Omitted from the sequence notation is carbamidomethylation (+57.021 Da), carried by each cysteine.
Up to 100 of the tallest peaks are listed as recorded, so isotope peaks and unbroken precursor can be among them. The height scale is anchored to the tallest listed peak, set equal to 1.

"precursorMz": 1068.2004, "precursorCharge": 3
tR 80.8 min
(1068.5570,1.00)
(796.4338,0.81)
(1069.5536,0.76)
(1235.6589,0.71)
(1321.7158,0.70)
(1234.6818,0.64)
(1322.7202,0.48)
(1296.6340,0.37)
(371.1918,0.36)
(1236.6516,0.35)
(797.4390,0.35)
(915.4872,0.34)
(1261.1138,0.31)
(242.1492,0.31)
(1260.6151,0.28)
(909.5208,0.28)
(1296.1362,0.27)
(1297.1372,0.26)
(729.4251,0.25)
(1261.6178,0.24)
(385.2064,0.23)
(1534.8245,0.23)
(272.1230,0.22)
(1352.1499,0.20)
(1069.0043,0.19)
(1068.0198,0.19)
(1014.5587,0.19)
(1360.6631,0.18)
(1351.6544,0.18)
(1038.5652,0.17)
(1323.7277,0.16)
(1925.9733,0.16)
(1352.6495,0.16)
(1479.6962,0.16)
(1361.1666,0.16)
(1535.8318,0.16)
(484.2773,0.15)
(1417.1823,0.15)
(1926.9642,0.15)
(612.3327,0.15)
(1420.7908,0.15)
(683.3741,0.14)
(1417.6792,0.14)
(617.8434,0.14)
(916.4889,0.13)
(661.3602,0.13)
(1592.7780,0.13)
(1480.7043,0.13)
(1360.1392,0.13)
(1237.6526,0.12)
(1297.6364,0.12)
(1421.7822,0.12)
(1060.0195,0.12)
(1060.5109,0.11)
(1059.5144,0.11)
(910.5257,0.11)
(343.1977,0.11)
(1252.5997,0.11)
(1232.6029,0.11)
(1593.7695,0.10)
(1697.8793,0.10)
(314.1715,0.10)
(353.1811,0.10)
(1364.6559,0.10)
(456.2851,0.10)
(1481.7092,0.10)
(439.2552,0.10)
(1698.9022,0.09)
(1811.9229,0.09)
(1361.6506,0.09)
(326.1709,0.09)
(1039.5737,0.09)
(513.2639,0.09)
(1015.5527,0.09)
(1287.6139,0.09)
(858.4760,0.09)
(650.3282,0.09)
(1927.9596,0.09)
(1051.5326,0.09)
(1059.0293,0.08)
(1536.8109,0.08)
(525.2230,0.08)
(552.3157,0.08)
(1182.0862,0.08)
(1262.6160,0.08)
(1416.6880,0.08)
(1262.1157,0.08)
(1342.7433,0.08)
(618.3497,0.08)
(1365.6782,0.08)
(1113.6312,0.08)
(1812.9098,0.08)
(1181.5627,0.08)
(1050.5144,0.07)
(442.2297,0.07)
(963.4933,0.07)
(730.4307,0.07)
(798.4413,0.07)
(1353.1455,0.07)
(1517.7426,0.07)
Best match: VAAELQAGTCYINNYNVSPVELPFGGYKK - 99%
Modifications: only the fixed ones | Theoretical neutral mass: 3201.5805 Da | Precursor mass error: -0.3 ppm | Matched intensity: 60% | Bond coverage: 17 of 28 | From protein: 4-trimethylaminobutyraldehyde dehydrogenase (Aldh9a1, Q9JLJ2) | Position in protein: 434-462 | Neutral mass: 3201.579 Da | Order taken from the database: V1-A3, G8-T9, C10-I12, P19-V20, P23-F24, G25-K29
Peak assignments:
  552.3157 y(5)
  796.4338 y(7)
  909.5208 y(8)
  1038.5652 y(9)
  1234.6818 y(11)
  617.8434 y(11)^2
  1321.7158 y(12)
  661.3602 y(12)^2
  1420.7908 y(13)
  1534.8245 y(14)
  1697.8793 y(15)
  1811.9229 y(16)
  1925.9733 y(17)
  963.4933 y(17)^2
  1181.5627 y(20)^2
  1260.6151 y(22)^2
  1296.1362 y(23)^2
  1360.1392 y(24)^2
  1416.6880 y(25)^2
  242.1492 b(3)
  371.1918 b(4)
  484.2773 b(5)
  612.3327 b(6)
  683.3741 b(7)
  1287.6139 y(23)-17^2
  1351.6544 y(24)-17^2
  353.1811 b(4)-18
  343.1977 a(4)
  272.1230 int(AAE)
  314.1715 int(AEL)
  326.1709 int(PVE)
  385.2064 int(AAEL)
  439.2552 int(PVEL)
  442.2297 int(AELQ)
  650.3282 int(PFGGYK)
  618.3497 y(11)^2 isotope
  797.4390 y(7) isotope
  798.4413 y(7) 2nd isotope
  910.5257 y(8) isotope
  1039.5737 y(9) isotope
  1261.1138 y(22)^2 isotope
  1261.6178 y(22)^2 2nd isotope
  1262.1157 y(22)^2 3rd isotope
  1296.6340 y(23)^2 isotope
  1297.1372 y(23)^2 2nd isotope
  1297.6364 y(23)^2 3rd isotope
  1322.7202 y(12) isotope
  1323.7277 y(12) 2nd isotope
  1352.1499 y(24)-17^2 isotope
  1352.6495 y(24)-17^2 2nd isotope
  1353.1455 y(24)-17^2 3rd isotope
  1417.1823 y(25)^2 isotope
  1417.6792 y(25)^2 2nd isotope
  1421.7822 y(13) isotope
  1535.8318 y(14) isotope
  1926.9642 y(17) isotope
  1927.9596 y(17) 2nd isotope

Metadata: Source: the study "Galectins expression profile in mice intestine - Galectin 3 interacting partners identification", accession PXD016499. Source organism: Mus musculus. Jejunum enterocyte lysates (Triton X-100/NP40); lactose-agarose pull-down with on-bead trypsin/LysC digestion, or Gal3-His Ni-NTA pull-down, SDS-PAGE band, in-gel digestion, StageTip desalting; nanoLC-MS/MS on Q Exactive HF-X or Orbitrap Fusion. Sample details: strain: C57BL/6; material: jejunum enterocytes. Protease used: trypsin. Fragmentation: HCD.